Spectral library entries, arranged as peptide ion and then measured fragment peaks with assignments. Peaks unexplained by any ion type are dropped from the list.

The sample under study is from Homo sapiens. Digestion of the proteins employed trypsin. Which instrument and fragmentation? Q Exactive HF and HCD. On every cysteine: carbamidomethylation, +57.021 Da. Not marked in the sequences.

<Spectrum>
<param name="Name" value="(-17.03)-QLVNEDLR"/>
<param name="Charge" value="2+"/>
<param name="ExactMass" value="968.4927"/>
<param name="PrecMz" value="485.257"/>
<mz_values>175.119 197.129 214.119 225.123 244.093 288.203 296.197 403.230 514.261 532.273 629.288 646.315 728.358 745.384</mz_values>
<intensity_values>27.7 31.6 11.6 7.8 7.6 100.0 9.0 22.1 6.1 25.3 29.2 96.3 7.3 10.8</intensity_values>
<assignment>"y(1)" "a(2)" "internal VN" "b(2)" "internal NE" "y(2)" "a(3)" "y(3)" "y(4)-18" "y(4)" "y(5)-17" "y(5)" "y(6)-17" "y(6)"</assignment>
</Spectrum>
Confidence: 0.90